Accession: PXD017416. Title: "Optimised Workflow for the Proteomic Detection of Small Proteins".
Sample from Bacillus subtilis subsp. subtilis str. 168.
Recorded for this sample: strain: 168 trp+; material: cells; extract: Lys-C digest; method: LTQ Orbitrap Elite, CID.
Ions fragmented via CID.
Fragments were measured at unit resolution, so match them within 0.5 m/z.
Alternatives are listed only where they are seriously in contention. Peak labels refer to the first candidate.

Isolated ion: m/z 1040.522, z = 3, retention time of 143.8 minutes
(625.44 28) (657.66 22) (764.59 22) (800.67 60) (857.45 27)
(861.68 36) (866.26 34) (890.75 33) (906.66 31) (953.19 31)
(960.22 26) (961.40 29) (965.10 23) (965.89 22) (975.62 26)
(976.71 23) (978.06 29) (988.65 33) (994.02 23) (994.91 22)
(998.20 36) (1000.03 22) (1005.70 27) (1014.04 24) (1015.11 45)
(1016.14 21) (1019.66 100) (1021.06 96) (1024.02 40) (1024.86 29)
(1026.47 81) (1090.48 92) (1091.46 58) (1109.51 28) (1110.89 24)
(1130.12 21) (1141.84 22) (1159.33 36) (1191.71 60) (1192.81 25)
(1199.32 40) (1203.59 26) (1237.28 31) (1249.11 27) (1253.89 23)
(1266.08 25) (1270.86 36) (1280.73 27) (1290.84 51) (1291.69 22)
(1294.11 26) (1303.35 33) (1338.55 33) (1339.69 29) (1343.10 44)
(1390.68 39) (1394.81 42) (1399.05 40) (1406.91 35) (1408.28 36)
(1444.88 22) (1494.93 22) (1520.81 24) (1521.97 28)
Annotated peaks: 861.68 (y8) | 1090.48 (y11 +GDG) | 1191.71 (y12 +T) | 1290.84 (y13 +V) | 800.67 (y16++ +PLV) | 1014.04 (y20++) | 1406.91 (b12) | 1520.81 (b13 +N) | 866.26 (b15++ +PL) | 965.10 (b17++ +VV) | 1130.12 (b21++) | 1091.46 (y11 isotope) | 1192.81 (y12 isotope) | 1291.69 (y13 isotope)
Interpretation: (+43.01)-AFVEKDC(+57.02)SIAEINPLVVTGDGNVMALDAK
Match confidence: 0.25
Lower-ranked matches: another sequence or form (prob. 0.75)